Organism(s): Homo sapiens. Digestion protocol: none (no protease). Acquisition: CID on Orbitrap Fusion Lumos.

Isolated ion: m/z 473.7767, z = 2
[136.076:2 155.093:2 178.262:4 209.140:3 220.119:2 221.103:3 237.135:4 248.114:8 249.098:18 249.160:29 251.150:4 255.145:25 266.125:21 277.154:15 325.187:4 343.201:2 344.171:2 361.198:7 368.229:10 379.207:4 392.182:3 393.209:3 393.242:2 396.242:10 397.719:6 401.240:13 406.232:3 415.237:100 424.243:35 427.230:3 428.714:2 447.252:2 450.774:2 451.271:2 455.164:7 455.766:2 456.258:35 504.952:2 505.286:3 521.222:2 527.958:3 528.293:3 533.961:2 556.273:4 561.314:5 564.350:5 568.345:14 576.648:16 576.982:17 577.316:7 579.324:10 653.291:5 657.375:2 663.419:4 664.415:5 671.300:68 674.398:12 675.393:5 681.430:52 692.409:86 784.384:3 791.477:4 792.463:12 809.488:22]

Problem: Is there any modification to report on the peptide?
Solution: No, nothing to report.

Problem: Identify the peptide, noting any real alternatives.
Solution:
#1 HQITVLHV: high, 99%

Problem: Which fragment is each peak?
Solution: y2 +HV 255.15 | y3 +L 368.23 | y5 +TV 568.35 | y6 +I 681.43 | y7 +Q 809.49 | b2 +HQ 266.13 | b3 +I 379.21 | b5 +TV 579.32 | b6 +L 692.41 | b7^2 +H 415.24 | y2-18 237.14 | y6-18 663.42 | y7-18 791.48 | y7-17 792.46 | y7-18^2 396.24 | b2-18 248.11 | b2-17 249.10 | b3-18 361.20 | b5-18 561.31 | b6-18 674.40 | b7-18^2 406.23 | a6 664.42 | int LH 251.15

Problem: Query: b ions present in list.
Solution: b2, b3, b5, b6 and b7.

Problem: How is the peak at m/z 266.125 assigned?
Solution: The peak at m/z 266.125 is the ion b2, which here means the first 2 residues (HQ), charge 1+.

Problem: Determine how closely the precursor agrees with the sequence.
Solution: We calculate m/z 473.7771, so the error is -0.8 ppm.

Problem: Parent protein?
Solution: Very long chain fatty acid elongase 5 (ELOVL5, Q9NYP7), residues 137 to 144.